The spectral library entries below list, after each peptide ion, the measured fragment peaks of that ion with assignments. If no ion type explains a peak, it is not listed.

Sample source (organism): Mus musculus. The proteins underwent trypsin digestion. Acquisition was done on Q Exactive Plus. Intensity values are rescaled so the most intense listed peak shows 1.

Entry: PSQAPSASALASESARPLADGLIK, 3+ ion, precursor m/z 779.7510
167.08 (0.07) [b2-H2O+] 171.11 (0.03) [int(GL)] 185.09 (0.10) [b2+] 200.10 (0.04) [int(QA)] 216.10 (0.09) [int(SQ)] 238.12 (0.04) [int(APS-H2O)] 256.13 (0.04) [int(APS)] 260.20 (0.16) [y2+]
287.14 (0.07) [int(SQA)] 295.14 (0.35) [b3-H2O+] 313.15 (0.40) [b3+] 356.19 (0.08) [a4+] 366.18 (0.04) [b4-H2O+] 384.19 (0.39) [b4+] 414.20 (0.04) [int(PSASA)] 430.30 (0.23) [y4+]
527.28 (0.04) [int(PSASAL)] 545.33 (0.03) [y5+] 770.95 (0.04) [y15++] 806.45 (0.04) [y16++] 826.50 (0.04) [y8+] 849.97 (0.12) [y17++] 885.48 (0.08) [y18++] 929.01 (0.18) [y19++]
968.53 (0.09) [y20-H2O++] 977.53 (1.00) [y20++] 1013.05 (0.25) [y21++] 1068.57 (0.08) [y22-NH3++] 1140.67 (0.03) [y11+] 1356.74 (0.17) [y13+] 1427.80 (0.15) [y14+] 1540.88 (0.11) [y15+]
Confidence in the match: confident